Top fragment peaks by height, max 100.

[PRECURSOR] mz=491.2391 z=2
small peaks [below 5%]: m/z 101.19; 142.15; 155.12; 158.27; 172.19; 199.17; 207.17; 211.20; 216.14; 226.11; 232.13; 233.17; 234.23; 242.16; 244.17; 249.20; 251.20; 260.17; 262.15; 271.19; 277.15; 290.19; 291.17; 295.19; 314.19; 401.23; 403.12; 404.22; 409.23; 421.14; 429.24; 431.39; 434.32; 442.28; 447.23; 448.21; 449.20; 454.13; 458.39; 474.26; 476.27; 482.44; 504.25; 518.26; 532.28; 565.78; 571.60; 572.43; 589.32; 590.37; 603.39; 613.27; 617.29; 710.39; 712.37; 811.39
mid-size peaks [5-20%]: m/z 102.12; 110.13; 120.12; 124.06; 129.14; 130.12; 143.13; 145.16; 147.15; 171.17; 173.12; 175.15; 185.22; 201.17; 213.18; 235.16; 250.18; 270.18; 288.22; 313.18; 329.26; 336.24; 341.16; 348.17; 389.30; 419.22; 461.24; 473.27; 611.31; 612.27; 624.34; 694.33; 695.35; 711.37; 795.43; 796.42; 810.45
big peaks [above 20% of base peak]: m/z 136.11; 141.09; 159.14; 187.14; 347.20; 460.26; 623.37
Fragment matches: 129.14 is y1-H2O | 136.11 is Imm-Y | 147.15 is y1 | 159.14 is a2 | 187.14 is b2 | 232.13 is y2-H2O | 250.18 is y2 | 260.17 is a3 | 270.18 is b3-H2O | 288.22 is b3 | 341.16 is b4-H2O | 347.20 is y3 | 460.26 is y4 | 461.24 is y4+i | 504.25 is b5-H2O | 617.29 is b6-H2O | 623.37 is y5 | 624.34 is y5+i | 694.33 is y6 | 695.35 is y6+i | 795.43 is y7 | 796.42 is y7+i
Call: GETAYLPCK
Estimated confidence: high
Close rivals: none
Formula: C43H68N10O14S
Theoretical neutral mass: 980.4637 Da
Mass error: -0.1 ppm
Intensity explained: 48%
Bonds covered: 7 of 8
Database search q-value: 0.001
Species: Mus musculus
Observed mass: 980.464 Da
Order not shown by the fragments: G1-E2

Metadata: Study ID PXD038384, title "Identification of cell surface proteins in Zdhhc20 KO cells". The biological source of the sample is Mus musculus. ZDHHC20, a palmitoyl transferase found in an shRNA screen to promote the metastatic outgrowth of pancreatic cancer cells, was knocked out by CRISPR/Cas9 in mouse pancreatic cancer cells. The cell surface proteome of the knockout cells was compared with that of the parental cells. The sample: material: pancreatic cancer cells; genotype: wild type (parental); extract: cell surface biotinylation enrichment. The protease here was trypsin. These are HCD spectra acquired on Orbitrap Fusion Lumos. Fragment tolerance: 0.5 m/z.